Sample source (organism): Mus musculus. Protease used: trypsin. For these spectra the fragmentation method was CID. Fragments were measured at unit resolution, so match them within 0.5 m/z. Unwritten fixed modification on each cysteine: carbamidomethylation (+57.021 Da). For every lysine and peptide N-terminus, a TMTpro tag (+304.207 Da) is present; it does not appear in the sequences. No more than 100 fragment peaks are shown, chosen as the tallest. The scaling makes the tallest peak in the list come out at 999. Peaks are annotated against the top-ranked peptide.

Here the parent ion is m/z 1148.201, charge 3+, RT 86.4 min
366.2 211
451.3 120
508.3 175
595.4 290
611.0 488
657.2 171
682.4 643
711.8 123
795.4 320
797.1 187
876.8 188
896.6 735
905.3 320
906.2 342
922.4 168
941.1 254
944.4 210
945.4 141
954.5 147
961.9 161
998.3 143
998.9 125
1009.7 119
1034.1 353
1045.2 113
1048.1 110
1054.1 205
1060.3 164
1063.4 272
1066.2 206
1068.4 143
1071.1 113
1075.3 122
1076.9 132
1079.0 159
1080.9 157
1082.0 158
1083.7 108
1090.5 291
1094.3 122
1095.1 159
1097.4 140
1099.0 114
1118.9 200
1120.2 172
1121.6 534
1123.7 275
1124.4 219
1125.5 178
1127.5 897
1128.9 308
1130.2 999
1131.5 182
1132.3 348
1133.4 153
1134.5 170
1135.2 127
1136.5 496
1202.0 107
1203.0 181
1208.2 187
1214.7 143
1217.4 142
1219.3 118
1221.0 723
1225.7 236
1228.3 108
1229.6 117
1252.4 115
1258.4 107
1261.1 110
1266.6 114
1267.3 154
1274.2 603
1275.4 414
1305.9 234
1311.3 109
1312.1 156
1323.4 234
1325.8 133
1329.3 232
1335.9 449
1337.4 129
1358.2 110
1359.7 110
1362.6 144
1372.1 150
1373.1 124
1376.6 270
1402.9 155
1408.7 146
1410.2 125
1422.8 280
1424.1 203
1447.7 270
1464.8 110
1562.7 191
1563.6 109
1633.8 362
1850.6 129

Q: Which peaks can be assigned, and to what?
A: 451.3 y1 | 508.3 y2 | 595.4 y3 | 682.4 y4 | 795.4 y5 | 896.6 y6 | 1009.7 y7 | 1123.7 y8 | 611.0 y9 2+ | 1335.9 y10 | 1422.8 y11 | 941.1 y16 2+ | 1034.1 y18 2+ | 1261.1 y22 2+ | 1376.6 b9 | 1447.7 b10 | 1562.7 b11 | 1633.8 b12 | 954.5 b15 2+ | 1274.2 b21 2+ | 1229.6 b8-H2O | 1464.8 b11-H3PO4 | 961.9 b16-H3PO4 2+ | 797.1 y13 2+ or b13-H3PO4 2+ | 905.3 y15 2+ or b15-H3PO4 2+ | 1563.6 b11 isotope

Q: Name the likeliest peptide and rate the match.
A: EEDMLS[Phospho]GTEADAGCGLSDPNLTLSSGK
ID confidence: 0.95
Could also be: EEDMLSGT[Phospho]EADAGCGLSDPNLTLSSGK (0.05)
Positional isomers that this scan does not fully resolve.

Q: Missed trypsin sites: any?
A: None were missed.

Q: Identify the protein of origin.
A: Leucine-rich repeat-containing protein 47 (Lrrc47, Q505F5), residues 514 to 540.

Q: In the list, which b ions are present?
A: b9, b10, b11, b12, b15 and b21.

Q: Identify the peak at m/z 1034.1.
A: What appears at m/z 1034.1 is y18 2+, namely the last 18 residues (ADAGCGLSDPNLTLSSGK), charge 2+.